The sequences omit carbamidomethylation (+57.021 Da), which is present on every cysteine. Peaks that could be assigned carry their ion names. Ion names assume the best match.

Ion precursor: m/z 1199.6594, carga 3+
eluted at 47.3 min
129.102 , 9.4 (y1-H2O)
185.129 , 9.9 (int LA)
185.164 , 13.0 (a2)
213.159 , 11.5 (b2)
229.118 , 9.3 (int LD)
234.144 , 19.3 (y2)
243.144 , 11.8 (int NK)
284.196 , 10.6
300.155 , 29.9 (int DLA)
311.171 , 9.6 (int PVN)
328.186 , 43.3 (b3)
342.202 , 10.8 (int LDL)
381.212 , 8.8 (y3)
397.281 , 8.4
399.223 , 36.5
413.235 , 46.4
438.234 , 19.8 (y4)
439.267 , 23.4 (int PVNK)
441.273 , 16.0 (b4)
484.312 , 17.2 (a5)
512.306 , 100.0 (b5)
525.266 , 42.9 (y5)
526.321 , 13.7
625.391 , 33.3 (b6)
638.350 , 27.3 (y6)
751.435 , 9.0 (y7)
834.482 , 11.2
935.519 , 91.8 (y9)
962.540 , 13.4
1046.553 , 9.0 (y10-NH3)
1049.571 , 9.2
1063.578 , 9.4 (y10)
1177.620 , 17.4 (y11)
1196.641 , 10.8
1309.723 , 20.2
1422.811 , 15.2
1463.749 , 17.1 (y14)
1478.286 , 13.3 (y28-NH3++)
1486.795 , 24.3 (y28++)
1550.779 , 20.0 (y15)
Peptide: VLDLAIPVNKPGQLQSFLLSGTQNQPSLLSGFSK, probable, 90%
Molecular formula: C163H266N42O49 | Theoretical neutral mass: 3595.9614 Da | Precursor error: -1.4 ppm | Matched intensity: 78% | Cleavages seen: 16 of 33

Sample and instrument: Digestion protease: trypsin. For these measurements the instrument was Q Exactive HF and fragmentation was done by HCD.